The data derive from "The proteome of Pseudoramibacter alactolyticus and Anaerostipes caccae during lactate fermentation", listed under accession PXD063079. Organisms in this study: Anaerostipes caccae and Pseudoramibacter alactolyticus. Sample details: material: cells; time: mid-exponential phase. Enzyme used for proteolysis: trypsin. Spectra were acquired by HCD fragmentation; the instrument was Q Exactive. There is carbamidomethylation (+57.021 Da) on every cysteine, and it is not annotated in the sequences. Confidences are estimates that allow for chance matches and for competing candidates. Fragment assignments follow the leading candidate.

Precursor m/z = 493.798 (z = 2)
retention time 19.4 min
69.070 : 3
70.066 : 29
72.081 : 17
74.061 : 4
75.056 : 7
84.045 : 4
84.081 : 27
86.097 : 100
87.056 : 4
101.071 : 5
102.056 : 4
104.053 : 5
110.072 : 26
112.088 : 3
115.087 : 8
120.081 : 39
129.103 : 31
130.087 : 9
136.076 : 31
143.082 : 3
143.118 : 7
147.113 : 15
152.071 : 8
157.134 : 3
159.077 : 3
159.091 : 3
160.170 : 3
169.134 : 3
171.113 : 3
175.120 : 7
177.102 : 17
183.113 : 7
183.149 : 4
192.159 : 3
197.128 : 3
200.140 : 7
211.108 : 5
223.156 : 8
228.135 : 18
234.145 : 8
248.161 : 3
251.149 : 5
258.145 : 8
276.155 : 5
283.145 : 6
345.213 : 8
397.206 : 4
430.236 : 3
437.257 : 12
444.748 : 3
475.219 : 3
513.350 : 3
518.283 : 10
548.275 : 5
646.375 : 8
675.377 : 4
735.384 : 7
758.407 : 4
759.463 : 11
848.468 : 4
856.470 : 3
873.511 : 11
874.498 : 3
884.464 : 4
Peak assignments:
- 147.113: y1 +K
- 276.155: y2 +E
- 518.283: y4 +LE
- 646.375: y5 +K
- 759.463: y6 +L
- 873.511: y7 +N
- 437.257: y7(2+)
- 228.135: b2 +IN
- 129.103: y1-18
- 130.087: y1-17
- 258.145: y2-18
- 211.108: b2-17
- 200.140: a2
- 84.045: imm E-18
- 84.081: imm K-17
- 86.097: imm L/I
- 87.056: imm N
- 102.056: imm E
Plausible peptides:
- INLKLEEK: firm, 99%
Modifications: none
Formula: C44H79N11O14
Monoisotopic mass: 985.5808 Da
Share of listed intensity explained: 46%
Backbone bonds with an ion: 6 of 7
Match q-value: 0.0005
Protein's organism: Anaerostipes caccae
Precursor neutral mass: 985.581 Da